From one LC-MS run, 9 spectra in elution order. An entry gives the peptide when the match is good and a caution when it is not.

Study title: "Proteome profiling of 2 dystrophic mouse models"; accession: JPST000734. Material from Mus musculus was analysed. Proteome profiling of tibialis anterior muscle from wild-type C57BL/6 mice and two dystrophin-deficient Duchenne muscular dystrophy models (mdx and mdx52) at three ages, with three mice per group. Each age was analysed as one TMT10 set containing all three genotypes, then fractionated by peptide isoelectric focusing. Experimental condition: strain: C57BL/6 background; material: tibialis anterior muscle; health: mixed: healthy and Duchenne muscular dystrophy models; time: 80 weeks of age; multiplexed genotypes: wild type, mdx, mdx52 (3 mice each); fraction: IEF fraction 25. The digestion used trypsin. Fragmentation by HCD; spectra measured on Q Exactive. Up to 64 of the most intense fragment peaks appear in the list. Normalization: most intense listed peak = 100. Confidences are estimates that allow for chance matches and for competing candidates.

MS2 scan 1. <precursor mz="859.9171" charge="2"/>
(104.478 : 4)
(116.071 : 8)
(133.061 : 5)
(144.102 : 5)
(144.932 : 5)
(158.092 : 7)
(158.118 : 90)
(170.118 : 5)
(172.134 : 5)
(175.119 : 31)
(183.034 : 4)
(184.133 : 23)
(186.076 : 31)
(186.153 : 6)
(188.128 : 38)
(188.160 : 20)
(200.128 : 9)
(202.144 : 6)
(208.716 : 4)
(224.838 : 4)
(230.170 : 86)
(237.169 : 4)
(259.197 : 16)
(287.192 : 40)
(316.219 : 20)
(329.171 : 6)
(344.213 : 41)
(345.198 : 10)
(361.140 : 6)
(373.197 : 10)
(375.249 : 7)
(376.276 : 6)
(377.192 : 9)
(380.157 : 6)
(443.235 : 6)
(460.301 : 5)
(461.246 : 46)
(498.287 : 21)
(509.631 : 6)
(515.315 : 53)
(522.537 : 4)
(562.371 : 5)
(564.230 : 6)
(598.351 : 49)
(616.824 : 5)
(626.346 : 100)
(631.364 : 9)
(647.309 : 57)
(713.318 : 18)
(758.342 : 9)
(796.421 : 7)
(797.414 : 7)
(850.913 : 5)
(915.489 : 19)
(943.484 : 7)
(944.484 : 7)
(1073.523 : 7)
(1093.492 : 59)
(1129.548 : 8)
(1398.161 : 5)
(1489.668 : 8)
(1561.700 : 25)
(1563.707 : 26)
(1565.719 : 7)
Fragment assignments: {"y1-NH3": 158.092, "y1": 175.119, "tag ion": 230.170, "a1": 259.197, "b1": 287.192, "a2": 316.219, "b2": 344.213, "y4-H2O": 443.235, "y4": 461.246, "b4": 498.287, "a5": 598.351, "b5": 626.346, "y6": 647.309, "y7-H2O": 758.342, "b7": 796.421, "prec-H2O++": 850.913, "a8": 915.489, "b8": 943.484, "b8 M+1": 944.484, "y10": 1093.492, "b10": 1129.548}
Proposed sequence: [+229.1629]-GGPGQP[+15.9949]GFEGEQGTR
Probability correct: 75%
Alternatives: something else [25%]

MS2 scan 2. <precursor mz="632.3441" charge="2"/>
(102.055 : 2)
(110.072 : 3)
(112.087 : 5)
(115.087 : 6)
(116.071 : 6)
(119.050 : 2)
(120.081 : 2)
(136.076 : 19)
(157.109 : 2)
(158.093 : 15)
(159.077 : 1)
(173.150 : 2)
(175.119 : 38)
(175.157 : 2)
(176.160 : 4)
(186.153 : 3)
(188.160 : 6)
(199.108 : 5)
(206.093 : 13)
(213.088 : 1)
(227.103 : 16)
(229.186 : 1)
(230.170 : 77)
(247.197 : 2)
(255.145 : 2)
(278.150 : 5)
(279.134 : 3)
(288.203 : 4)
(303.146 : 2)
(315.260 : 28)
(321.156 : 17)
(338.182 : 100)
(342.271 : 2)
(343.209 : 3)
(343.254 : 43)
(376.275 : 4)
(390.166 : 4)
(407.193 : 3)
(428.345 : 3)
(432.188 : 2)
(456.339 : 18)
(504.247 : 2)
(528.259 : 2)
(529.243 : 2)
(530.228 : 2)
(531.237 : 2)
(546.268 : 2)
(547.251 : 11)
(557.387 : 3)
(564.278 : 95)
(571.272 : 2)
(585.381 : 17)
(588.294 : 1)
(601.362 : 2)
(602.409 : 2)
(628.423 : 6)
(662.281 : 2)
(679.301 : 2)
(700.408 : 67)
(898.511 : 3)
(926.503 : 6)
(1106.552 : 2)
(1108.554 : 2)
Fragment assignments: {"imm(E)": 102.055, "imm(R-NH3)": 112.087, "imm(Y)": 136.076, "y1-H2O": 157.109, "y1-NH3": 158.093, "y1": 175.119, "int PE-CO": 199.108, "int DP": 213.088, "int PE": 227.103, "tag ion": 230.170, "a1": 315.260, "y2-NH3": 321.156, "y2": 338.182, "b1": 343.254, "int PEY": 390.166, "a2": 428.345, "b2": 456.339, "y4-H2O": 546.268, "y4-NH3": 547.251, "a3": 557.387, "y4": 564.278, "b3": 585.381, "y5-NH3": 662.281, "y5": 679.301, "b4": 700.408, "a6": 898.511, "b6": 926.503}
Proposed sequence: [+229.1629]-IIQ[+0.9840]DPEYR
Probability correct: 99%
Alternatives: none

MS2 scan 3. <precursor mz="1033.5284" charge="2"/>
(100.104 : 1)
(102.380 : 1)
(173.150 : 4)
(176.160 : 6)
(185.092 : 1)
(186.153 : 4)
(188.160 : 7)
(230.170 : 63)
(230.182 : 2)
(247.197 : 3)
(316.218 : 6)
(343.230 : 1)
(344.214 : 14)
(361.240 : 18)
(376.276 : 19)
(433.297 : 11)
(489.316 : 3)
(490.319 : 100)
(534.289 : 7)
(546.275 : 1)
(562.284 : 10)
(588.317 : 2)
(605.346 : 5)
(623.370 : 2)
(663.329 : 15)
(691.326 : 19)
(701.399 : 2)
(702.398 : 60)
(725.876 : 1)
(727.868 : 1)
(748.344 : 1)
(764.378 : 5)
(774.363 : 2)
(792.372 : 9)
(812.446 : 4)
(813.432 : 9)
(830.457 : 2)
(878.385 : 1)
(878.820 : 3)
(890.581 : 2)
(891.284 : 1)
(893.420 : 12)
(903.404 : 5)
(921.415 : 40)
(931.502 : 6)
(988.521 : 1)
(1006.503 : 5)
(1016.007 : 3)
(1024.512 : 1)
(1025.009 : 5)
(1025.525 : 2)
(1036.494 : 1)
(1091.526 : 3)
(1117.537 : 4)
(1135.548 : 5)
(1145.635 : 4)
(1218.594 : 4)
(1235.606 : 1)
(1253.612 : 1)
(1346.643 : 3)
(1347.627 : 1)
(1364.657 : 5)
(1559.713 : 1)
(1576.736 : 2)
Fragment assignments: {"tag ion": 230.170, "a1": 316.218, "b1": 344.214, "y1": 376.276, "y2": 433.297, "y3": 490.319, "a2": 534.289, "b2": 562.284, "y4-NH3": 588.317, "y4": 605.346, "a3": 663.329, "b3": 691.326, "y5": 702.398, "a4": 764.378, "b4-H2O": 774.363, "b4": 792.372, "y6-H2O": 812.446, "y6-NH3": 813.432, "y6": 830.457, "a5": 893.420, "b5-H2O": 903.404, "b5": 921.415, "y7": 931.502, "prec-H2O++": 1024.512, "prec-NH3++": 1025.009, "b7-H2O": 1117.537, "b7": 1135.548, "y9": 1145.635, "b8-H2O": 1218.594, "b9-H2O": 1346.643, "b9-NH3": 1347.627, "b9": 1364.657, "b11-NH3": 1559.713, "b11": 1576.736}
Proposed sequence: [+229.1629]-NW[+31.9898]ETEITTQPDGGK[+229.1629]
Probability correct: 90%
Alternatives: none

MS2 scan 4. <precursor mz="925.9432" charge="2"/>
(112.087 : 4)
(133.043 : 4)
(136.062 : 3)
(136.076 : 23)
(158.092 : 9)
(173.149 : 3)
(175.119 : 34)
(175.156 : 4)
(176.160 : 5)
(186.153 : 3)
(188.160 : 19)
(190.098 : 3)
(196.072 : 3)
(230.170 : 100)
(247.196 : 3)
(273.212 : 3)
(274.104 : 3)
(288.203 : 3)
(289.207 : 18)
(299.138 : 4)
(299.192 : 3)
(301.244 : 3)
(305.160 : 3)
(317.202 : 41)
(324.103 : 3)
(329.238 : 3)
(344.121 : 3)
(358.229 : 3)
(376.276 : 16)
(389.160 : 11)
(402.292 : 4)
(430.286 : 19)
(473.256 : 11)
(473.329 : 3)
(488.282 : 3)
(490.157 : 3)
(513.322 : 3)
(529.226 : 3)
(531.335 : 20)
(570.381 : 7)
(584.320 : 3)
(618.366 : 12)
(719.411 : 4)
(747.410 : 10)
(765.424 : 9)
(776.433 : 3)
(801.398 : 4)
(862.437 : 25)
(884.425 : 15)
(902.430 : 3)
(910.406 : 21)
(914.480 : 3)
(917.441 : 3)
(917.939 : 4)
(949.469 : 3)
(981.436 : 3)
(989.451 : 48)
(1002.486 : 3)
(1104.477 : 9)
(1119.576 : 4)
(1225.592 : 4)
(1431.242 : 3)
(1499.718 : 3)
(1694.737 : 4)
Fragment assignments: none
Proposed sequence: unknown

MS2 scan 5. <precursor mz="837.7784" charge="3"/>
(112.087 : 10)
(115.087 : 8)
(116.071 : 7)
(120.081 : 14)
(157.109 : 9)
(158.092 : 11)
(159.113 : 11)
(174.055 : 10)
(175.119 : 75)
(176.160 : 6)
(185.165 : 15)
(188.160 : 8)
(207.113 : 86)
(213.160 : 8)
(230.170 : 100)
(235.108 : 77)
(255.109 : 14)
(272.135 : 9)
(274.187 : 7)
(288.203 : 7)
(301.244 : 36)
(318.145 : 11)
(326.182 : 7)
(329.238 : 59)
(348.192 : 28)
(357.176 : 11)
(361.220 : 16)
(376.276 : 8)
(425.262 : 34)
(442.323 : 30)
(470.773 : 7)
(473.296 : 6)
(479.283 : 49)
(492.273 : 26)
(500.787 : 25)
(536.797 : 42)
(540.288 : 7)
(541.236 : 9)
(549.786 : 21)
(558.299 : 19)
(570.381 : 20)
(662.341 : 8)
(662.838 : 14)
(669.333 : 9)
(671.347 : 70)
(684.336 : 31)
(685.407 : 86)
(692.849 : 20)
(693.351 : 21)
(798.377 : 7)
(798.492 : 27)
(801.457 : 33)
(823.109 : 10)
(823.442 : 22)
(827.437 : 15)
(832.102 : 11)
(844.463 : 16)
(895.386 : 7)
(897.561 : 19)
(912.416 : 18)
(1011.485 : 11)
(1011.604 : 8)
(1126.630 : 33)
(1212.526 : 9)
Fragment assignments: {"imm(R-NH3)": 112.087, "y1-H2O": 157.109, "y1-NH3": 158.092, "y1": 175.119, "tag ion": 230.170, "y2": 274.187, "a1": 301.244, "b1": 329.238, "int LQD": 357.176, "y3": 361.220, "b2": 442.323, "b3": 570.381, "b4": 685.407, "y15-NH3++": 798.377, "b5": 798.492, "b6": 897.561, "b7": 1011.604, "b8": 1126.630}
Proposed sequence: [+229.1629]-VLQDLVNDGPDDRPAGTRSVR via the M+2 peak
Probability correct: 90%
Alternatives: none

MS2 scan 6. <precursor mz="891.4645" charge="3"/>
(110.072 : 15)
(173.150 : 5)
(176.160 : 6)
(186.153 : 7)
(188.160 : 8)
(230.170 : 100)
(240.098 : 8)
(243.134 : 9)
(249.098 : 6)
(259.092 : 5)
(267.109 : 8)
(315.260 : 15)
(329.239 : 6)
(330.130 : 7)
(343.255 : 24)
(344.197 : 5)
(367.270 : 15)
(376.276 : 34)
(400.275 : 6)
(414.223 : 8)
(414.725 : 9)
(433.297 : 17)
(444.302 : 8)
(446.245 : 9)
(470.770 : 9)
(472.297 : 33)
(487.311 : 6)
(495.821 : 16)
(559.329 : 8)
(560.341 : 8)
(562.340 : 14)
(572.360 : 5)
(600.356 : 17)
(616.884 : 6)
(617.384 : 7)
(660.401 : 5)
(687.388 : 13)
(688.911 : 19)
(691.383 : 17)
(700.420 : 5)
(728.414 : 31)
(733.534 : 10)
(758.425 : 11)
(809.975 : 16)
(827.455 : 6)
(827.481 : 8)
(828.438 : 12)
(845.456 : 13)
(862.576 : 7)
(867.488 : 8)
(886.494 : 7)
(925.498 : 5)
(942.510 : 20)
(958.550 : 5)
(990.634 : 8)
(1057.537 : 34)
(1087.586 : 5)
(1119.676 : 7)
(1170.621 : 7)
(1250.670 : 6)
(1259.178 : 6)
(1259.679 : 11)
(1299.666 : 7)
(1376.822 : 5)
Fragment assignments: {"imm(H)": 110.072, "tag ion": 230.170, "y1": 376.276, "y5++": 414.725, "y2": 433.297, "b2": 446.245, "b3": 559.329, "y3": 562.340, "b4": 687.388, "y4": 691.383, "b5": 758.425, "b6-H2O": 827.455, "y5": 828.438, "b6": 845.456, "b7": 958.550, "b8": 1087.586}
Proposed sequence: [+229.1629]-SELQASLEE[+14.0157]AE[+14.0157]ASLEHEEGK[+229.1629]
Probability correct: 25%
Alternatives: [+229.1629]-SELQASLEE[+14.0157]AEASLE[+14.0157]HEEGK[+229.1629] [25%]; [+229.1629]-SELQASLEEAE[+14.0157]ASLE[+14.0157]HEEGK[+229.1629] [25%]; something else [25%]
These differ only in where the modification sits.

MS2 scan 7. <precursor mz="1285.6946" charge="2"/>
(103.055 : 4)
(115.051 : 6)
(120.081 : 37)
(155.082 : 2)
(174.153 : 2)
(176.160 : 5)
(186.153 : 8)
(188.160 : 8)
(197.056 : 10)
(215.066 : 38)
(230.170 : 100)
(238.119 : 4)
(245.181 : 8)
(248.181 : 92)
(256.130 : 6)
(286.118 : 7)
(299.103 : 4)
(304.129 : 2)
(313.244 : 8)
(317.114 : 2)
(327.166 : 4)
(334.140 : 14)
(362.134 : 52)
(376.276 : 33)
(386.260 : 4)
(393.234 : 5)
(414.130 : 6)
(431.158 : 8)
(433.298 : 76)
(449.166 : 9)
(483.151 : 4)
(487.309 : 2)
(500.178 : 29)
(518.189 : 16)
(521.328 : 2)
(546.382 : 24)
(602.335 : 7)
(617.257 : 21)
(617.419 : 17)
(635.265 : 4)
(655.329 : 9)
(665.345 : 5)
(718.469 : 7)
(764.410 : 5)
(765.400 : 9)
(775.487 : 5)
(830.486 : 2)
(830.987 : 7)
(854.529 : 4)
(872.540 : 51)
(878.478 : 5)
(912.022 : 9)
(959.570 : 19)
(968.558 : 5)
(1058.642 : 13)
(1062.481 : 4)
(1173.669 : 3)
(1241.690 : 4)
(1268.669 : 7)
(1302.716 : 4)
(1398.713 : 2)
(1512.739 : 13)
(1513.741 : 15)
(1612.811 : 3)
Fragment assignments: {"imm(F)": 120.081, "tag ion": 230.170, "int PGT-H2O": 238.119, "int PGT": 256.130, "int PGTA": 327.166, "y1": 376.276, "y2": 433.298, "y3": 546.382, "y4": 617.419, "b4": 665.345, "y5": 718.469, "b5": 764.410, "y6": 775.487, "y7-H2O": 854.529, "y7": 872.540, "y8": 959.570, "y9": 1058.642, "y10": 1173.669, "b8": 1268.669, "y11": 1302.716, "b10": 1512.739, "b10 M+1": 1513.741}
Proposed sequence: [+229.1629]-NFSSVLYK[+100.0160]EDVSPGTAIGK[+229.1629]
Probability correct: 90%
Alternatives: none

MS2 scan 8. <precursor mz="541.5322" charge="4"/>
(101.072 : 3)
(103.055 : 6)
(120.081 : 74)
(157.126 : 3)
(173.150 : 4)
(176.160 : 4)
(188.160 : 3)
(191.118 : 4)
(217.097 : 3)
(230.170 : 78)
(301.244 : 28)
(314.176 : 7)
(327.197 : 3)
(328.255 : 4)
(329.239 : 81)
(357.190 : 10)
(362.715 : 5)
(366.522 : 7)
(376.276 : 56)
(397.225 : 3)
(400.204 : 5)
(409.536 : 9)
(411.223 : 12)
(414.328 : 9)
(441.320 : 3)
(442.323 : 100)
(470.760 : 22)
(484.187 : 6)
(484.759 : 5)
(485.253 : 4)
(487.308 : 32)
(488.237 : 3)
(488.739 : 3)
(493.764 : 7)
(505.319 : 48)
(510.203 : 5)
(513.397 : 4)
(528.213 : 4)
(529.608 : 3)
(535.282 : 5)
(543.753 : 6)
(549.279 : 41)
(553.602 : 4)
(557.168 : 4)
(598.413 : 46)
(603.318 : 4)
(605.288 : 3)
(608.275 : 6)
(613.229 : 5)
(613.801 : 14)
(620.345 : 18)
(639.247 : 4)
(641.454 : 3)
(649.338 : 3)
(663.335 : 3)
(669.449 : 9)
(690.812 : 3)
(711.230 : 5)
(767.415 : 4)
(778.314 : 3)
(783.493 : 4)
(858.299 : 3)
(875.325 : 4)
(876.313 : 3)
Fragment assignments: {"imm(F)": 120.081, "tag ion": 230.170, "a1": 301.244, "b1": 329.239, "y1": 376.276, "a2": 414.328, "b2": 442.323, "y2-H2O": 487.308, "y2": 505.319, "a3": 513.397, "b4": 598.413, "y3-NH3": 603.318, "y8-H2O++": 608.275, "y3": 620.345, "a5": 641.454, "b5": 669.449, "y9++": 690.812, "y4": 767.415, "b6": 783.493}
Proposed sequence: [+229.1629]-VLVGANFEEVAFDEK[+229.1629] and a calcium ion in place of two protons (+37.947 Da), position not fixed by the fragments
Probability correct: 90%
Alternatives: none

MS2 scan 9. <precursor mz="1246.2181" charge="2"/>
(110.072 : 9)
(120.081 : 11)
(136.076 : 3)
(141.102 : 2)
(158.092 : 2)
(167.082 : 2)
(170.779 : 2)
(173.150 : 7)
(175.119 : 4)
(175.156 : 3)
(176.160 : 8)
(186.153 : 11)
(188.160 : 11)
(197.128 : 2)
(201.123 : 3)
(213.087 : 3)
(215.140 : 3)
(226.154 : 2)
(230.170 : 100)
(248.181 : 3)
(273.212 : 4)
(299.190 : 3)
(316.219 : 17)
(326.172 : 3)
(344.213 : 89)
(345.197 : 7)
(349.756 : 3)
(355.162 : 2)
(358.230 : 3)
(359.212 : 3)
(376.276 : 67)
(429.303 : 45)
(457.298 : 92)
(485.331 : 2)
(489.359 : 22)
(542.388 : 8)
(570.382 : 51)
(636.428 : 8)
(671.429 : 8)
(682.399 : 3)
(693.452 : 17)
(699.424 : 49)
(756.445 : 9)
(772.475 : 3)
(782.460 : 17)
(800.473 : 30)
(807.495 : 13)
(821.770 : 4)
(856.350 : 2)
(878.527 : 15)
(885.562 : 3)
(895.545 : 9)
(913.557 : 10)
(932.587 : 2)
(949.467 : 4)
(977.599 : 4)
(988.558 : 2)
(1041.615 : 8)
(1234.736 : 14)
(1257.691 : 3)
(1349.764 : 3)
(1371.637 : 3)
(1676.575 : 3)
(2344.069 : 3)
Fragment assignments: {"imm(F)": 120.081, "int TI-H2O": 197.128, "int SL": 201.123, "int TI": 215.140, "tag ion": 230.170, "a1": 316.219, "b1": 344.213, "y1": 376.276, "a2": 429.303, "b2": 457.298, "y2": 489.359, "a3": 542.388, "b3": 570.382, "y3": 636.428, "a4": 671.429, "b4-NH3": 682.399, "y4": 693.452, "b4": 699.424, "a5": 772.475, "b5-H2O": 782.460, "b5": 800.473, "y5": 807.495, "y6": 878.527, "a6": 885.562, "b6-H2O": 895.545, "b6": 913.557, "y7": 977.599, "b7": 1041.615, "y10": 1234.736, "b9": 1257.691, "y11": 1349.764}
Proposed sequence: [+229.1629]-NLIETIQTN[+0.9840]GSLVANGFLK[+229.1629]
Probability correct: 90%
Alternatives: none